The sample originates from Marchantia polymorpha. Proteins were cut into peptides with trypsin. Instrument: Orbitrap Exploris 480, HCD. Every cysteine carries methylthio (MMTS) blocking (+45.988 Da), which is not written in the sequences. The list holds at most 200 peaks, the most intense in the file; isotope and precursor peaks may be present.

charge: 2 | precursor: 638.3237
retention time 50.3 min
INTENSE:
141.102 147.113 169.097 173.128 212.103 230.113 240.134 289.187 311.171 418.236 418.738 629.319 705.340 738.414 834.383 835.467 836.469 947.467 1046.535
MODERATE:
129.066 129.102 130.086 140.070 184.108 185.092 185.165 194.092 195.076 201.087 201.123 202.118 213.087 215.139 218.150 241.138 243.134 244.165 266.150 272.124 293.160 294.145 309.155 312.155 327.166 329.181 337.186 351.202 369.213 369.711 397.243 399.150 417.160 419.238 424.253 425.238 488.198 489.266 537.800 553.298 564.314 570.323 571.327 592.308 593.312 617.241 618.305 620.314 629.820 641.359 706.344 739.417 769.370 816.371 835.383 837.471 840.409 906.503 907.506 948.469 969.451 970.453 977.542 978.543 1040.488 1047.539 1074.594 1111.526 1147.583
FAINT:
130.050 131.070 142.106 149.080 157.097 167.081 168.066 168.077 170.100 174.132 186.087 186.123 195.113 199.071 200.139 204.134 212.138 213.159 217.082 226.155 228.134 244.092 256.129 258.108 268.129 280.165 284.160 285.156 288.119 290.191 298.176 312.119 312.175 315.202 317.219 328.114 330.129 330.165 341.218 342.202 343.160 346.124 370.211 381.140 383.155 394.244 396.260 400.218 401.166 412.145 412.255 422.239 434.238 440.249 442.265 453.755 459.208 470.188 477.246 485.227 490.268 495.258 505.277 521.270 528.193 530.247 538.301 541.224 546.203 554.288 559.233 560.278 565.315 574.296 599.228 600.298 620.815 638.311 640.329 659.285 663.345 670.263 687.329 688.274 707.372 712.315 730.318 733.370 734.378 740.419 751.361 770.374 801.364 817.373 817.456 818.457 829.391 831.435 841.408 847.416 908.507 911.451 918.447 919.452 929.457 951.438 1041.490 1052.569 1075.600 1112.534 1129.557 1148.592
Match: QTVLESEAEAAK - 99%
Molecular formula: C53H90N14O22; Calculated mass: 1274.6354 Da; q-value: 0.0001; Organism: Marchantia polymorpha; Stretches of unproven order: A8-E9
Interpreted peaks: y1-H2O at 129.102, y1-NH3 at 130.086, y1 at 147.113, int VL-CO at 185.165, int ES-H2O at 199.071, y2-H2O at 200.139, int EA at 201.087, y2-NH3 at 201.123, a2 at 202.118, b2-H2O at 212.103, b2-NH3 at 213.087, int VL at 213.159, int LE-CO at 215.139, int ES at 217.082, y2 at 218.150, b2 at 230.113, int LE at 243.134, int AEA at 272.124, int SEA at 288.119, y3 at 289.187, y3 isotope at 290.191, b3-H2O at 311.171, int EAE-H2O at 312.119, b3-NH3 at 312.155, b3-H2O isotope at 312.175, int ESE-H2O at 328.114, b3 at 329.181, int EAE at 330.129, int LES at 330.165, int VLE at 342.202, int AEAA at 343.160, int ESE at 346.124, y4-H2O at 400.218, int EAEA at 401.166, int ESEA at 417.160, b4-H2O at 424.253, b4-NH3 at 425.238, b4 at 442.265, int LESE at 459.208, y5 at 489.266, y5 isotope at 490.268, b5-H2O at 553.298, y11++ at 574.296, y6-H2O at 600.298, y6 at 618.305, precursor-H2O++ at 629.319, precursor-H2O++ isotope at 629.820, b6-H2O at 640.329, y7-H2O at 687.329, y7 at 705.340, y7 isotope at 706.344, b7-H2O at 769.370, b7-H2O isotope at 770.374, y8-H2O at 816.371, y8-H2O isotope at 817.373, y8 at 834.383, y8 isotope at 835.383, b8-H2O at 840.409, b8-H2O isotope at 841.408, y9-H2O at 929.457, y9 at 947.467, y9 isotope at 948.469, b9-H2O at 969.451, b9-H2O isotope at 970.453, b10-H2O at 1040.488, b10-H2O isotope at 1041.490, y10 at 1046.535, y10 isotope at 1047.539, b11-H2O at 1111.526, b11-H2O isotope at 1112.534, y11 at 1147.583, y11 isotope at 1148.592